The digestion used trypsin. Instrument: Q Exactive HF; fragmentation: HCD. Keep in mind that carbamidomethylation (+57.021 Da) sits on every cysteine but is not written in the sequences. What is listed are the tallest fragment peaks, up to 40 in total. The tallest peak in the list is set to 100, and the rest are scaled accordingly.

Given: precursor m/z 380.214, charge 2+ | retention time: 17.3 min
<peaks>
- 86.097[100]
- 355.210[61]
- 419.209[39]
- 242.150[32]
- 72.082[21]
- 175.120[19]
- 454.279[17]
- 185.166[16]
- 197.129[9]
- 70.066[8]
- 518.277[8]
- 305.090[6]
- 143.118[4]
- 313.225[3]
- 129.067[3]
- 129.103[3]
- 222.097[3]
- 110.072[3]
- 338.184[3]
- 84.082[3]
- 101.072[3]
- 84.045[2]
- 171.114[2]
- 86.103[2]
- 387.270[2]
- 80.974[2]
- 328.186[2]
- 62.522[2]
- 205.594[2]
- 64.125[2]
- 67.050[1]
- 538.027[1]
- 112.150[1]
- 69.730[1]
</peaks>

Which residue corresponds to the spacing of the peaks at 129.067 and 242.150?
Peak-to-peak difference 113.083; matches leucine or isoleucine (L/I), residue mass 113.084.

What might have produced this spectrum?
AGLVPM[Oxidation]R, probability 0.95

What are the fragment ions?
86.10: imm. L/I, 355.21: y3-CH4SO, 419.21: y3, 242.15: b3, 72.08: imm. V, 175.12: y1, 454.28: y4-CH4SO, 197.13: int. VP, 70.07: imm. P, 518.28: y4, 143.12: int. GL-CO, 129.07: b2, 101.07: a2, 171.11: int. GL

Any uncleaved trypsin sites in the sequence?
Missed cleavages: none.

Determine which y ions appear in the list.
y1, y3 and y4.